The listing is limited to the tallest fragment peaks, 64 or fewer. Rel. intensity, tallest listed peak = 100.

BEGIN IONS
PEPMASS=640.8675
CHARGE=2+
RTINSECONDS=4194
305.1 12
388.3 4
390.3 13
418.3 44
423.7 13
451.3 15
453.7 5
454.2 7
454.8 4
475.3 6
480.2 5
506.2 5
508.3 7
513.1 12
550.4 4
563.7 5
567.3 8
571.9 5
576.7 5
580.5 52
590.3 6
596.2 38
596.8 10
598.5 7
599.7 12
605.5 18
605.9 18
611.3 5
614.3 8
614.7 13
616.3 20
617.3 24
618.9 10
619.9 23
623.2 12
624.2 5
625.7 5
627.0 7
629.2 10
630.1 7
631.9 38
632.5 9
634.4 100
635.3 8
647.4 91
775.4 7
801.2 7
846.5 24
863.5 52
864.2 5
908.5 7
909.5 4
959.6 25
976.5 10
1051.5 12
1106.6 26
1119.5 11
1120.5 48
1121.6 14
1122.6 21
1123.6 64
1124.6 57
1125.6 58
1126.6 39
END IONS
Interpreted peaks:
506.2	y4
634.4	y5 +Q
863.5	y8 +GGD
418.3	b1 +[TMTpro]-L
475.3	b2 +G
647.4	b4 +GD
775.4	b5 +Q
846.5	b6 +A
959.6	b7 +L
1106.6	b8 +F
305.1	y2-NH3
617.3	y5-NH3
390.3	a1
631.9	parent-H2O++
635.3	y5 13C
Proposed peptides: {"[TMTpro]-LGGDQALFR": "likely, 65%", "[TMTpro]-IGGDQALFR": "unlikely, 30%"}
Measured neutral mass: 1279.720 Da

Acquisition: Sample: Streptomyces formicae. Sample details: material: whole-cell biomass; medium: SFM agar; time: 5 days growth. The proteins were cleaved with trypsin. Which instrument and fragmentation? Orbitrap Eclipse and CID. The fragment scans are low resolution (about ±0.5 m/z).